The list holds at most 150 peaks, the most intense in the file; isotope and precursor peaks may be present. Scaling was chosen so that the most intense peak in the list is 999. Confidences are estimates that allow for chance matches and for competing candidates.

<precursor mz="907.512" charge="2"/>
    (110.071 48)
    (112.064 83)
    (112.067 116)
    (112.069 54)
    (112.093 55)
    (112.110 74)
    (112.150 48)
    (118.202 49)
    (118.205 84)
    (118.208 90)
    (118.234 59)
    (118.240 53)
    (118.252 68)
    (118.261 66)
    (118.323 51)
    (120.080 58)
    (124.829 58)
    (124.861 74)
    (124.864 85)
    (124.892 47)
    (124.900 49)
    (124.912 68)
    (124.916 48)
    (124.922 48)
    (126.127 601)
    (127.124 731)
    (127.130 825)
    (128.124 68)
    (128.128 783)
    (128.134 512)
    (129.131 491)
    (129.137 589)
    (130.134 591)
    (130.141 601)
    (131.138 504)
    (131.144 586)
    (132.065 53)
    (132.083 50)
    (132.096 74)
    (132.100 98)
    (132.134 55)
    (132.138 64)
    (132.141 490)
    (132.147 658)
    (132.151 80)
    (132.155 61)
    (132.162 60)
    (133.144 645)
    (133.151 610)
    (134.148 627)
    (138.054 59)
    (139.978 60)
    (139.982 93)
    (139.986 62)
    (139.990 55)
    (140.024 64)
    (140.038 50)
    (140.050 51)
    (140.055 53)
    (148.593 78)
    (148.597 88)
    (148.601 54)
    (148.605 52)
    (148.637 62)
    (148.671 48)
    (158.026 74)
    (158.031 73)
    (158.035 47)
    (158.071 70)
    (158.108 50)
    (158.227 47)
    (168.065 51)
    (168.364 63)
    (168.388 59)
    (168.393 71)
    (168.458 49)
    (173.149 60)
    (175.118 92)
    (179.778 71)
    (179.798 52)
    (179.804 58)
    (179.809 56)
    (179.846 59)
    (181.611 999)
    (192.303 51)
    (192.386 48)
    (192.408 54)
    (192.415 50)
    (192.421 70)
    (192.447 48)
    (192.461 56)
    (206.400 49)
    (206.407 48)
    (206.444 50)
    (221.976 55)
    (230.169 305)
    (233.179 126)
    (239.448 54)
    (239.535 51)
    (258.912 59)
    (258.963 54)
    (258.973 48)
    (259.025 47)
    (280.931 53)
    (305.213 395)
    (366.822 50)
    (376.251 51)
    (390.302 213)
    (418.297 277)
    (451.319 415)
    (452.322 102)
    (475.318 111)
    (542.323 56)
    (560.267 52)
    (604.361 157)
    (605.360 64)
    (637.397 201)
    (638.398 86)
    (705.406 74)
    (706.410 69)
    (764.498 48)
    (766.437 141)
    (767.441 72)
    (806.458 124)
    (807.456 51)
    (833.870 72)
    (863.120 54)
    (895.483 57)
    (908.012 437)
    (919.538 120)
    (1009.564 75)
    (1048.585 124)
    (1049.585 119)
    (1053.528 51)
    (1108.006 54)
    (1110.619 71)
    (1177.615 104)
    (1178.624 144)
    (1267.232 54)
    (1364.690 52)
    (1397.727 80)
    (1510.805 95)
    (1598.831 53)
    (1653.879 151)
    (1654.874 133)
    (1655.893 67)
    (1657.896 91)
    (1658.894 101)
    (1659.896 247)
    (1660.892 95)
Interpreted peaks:
451.319: y(1)
637.397: y(2)
766.437: y(3)
895.483: y(4)
418.297: b(1)
475.318: b(2)
604.361: b(3)
705.406: b(4)
806.458: b(5)
919.538: b(6)
1048.585: b(7)
1177.615: b(8)
390.302: a(1)
305.213: tag ion
126.127: reporter ion
127.124: reporter ion
127.130: reporter ion
128.124: reporter ion
128.128: reporter ion
128.134: reporter ion
129.131: reporter ion
129.137: reporter ion
130.134: reporter ion
130.141: reporter ion
131.138: reporter ion
131.144: reporter ion
132.134: reporter ion
132.138: reporter ion
132.141: reporter ion
132.147: reporter ion
132.151: reporter ion
133.144: reporter ion
133.151: reporter ion
134.148: reporter ion
452.322: y(1) M+1
605.360: b(3) M+1
638.398: y(2) M+1
767.441: y(3) M+1
807.456: b(5) M+1
1049.585: b(7) M+1
1178.624: b(8) M+1
ID: (+304.21)-LGETTLEEWK(+304.21)
How sure: 0.99
Competing matches: none
Calculated monoisotopic mass: 1813.0119 Da
Backbone bonds with an ion: 9 of 9
Species: Homo sapiens
Precursor neutral mass: 1813.009 Da
Order not shown by the fragments: none

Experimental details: The sample material stems from Homo sapiens. Experimental condition: material: Merkel cell carcinoma cells. The proteins had been digested by trypsin. Instrument: Orbitrap Eclipse, HCD.